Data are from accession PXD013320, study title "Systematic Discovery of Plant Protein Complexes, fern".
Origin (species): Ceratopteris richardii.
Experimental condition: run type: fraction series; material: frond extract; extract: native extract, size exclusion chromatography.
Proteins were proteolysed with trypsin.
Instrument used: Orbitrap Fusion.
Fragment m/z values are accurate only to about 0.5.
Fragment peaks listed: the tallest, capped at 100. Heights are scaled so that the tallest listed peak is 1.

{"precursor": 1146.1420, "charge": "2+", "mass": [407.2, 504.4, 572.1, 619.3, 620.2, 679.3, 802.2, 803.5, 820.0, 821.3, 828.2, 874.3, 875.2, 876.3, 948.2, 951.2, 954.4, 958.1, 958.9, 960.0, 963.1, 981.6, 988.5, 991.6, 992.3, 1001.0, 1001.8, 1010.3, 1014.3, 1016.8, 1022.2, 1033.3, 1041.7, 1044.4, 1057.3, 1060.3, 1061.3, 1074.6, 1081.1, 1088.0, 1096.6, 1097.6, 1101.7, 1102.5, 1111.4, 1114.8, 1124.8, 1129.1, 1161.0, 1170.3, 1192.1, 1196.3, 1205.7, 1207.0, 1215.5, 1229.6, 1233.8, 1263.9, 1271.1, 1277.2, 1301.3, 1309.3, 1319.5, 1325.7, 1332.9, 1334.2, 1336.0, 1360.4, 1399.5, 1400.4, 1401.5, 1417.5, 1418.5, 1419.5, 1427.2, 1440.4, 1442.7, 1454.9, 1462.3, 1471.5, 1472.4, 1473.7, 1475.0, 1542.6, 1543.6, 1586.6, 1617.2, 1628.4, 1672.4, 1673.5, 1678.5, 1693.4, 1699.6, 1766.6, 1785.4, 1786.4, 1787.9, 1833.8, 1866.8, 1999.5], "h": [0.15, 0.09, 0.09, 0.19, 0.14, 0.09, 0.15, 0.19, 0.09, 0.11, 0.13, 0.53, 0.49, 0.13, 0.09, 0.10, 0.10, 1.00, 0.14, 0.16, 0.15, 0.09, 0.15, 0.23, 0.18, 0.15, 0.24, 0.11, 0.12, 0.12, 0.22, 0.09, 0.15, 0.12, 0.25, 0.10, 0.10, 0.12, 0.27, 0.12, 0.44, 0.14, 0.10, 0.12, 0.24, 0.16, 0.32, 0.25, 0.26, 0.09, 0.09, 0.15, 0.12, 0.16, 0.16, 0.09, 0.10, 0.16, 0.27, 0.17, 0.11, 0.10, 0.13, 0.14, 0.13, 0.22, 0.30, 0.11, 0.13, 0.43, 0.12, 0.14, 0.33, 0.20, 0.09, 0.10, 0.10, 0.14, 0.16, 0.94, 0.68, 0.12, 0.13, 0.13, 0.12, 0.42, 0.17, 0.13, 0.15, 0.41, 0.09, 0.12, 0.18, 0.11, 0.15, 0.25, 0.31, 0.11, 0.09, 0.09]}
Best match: AVVHVISNPVNSTVPIAAEVFK [very likely]
PTMs: none
Theoretical neutral mass: 2290.2685 Da
Error: +0.4 ppm
Intensity explained: 17%
Backbone bonds with an ion: 5 of 21
Source protein: Malate dehydrogenase (KP509_28G009700, A0A8T2RC08)
Organism: Ceratopteris richardii
Labelled peaks: 407.2 -> b4, 619.3 -> b6, 802.2 -> b8-H2O, 874.3 -> y8, 988.5 -> a10, 1074.6 -> y10, 1399.5 -> b14-H2O, 1417.5 -> b14, 1471.5 -> y14, 1472.4 -> y14 13C